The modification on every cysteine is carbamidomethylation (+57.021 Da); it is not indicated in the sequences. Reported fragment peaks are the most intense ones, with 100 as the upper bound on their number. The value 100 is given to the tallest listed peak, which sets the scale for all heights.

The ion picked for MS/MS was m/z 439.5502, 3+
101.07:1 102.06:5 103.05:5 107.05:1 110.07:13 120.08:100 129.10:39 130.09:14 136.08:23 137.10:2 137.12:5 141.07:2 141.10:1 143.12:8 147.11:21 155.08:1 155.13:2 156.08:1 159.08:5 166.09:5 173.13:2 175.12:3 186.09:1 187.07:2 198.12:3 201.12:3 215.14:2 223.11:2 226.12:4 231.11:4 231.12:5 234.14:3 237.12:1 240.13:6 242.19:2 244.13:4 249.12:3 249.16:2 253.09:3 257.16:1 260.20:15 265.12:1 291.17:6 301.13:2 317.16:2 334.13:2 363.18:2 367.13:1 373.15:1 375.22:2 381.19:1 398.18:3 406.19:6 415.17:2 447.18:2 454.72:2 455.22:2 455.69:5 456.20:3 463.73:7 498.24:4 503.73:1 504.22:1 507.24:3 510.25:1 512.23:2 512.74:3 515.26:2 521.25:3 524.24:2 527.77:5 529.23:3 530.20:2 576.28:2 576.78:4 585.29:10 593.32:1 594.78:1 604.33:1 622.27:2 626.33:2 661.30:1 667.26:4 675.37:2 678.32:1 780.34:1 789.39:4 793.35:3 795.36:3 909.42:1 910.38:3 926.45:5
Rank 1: FN[+0.9840]KHYNHDLK (high)
Mods: deamidation on N2
Monoisotopic mass: 1315.6309 Da
Mass error: -1.6 ppm
Explained intensity: 63%
Bonds covered: 8 of 9
Protein: Fibroleukin (FGL2, Q14314)
Protein positions: 345-354
Protein's organism: Homo sapiens
Order not shown by the fragments: N6-H7
Peak annotations: y1 (147.11), y2 (260.20), y3 (375.22), y5 (626.33), y6 (789.39), y7 (926.45), y7^2 (463.73), y8^2 (527.77), y9^2 (585.29), b8^2 (529.23), y1-H2O (129.10), y1-NH3 (130.09), y2-H2O (242.19), y7-NH3 (909.42), y7-H2O^2 (454.72), y7-NH3^2 (455.22), y9-H2O^2 (576.28), y9-NH3^2 (576.78), b4-H2O (510.25), int(N[+0.9840]K) (244.13), int(HD) (253.09), int(HY) (301.13), int(NHD) (367.13), int(N[+0.9840]KH) (381.19), int(HYN) (415.17), int(YNHD) (530.20), immonium H (110.07), immonium F (120.08), immonium Y (136.08)

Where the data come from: Species: Homo sapiens. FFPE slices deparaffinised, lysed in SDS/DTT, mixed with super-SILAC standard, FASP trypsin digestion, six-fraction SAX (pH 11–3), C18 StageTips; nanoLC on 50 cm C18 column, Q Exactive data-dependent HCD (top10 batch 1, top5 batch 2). The sample: material: formalin-fixed paraffin-embedded tumor tissue; clinical group: diffuse large B-cell lymphoma; mixed: patient tumor and super-SILAC cell line standard; extract: tryptic peptides, strong anion exchange fractionation. Enzyme: trypsin. Peptides were fragmented with HCD.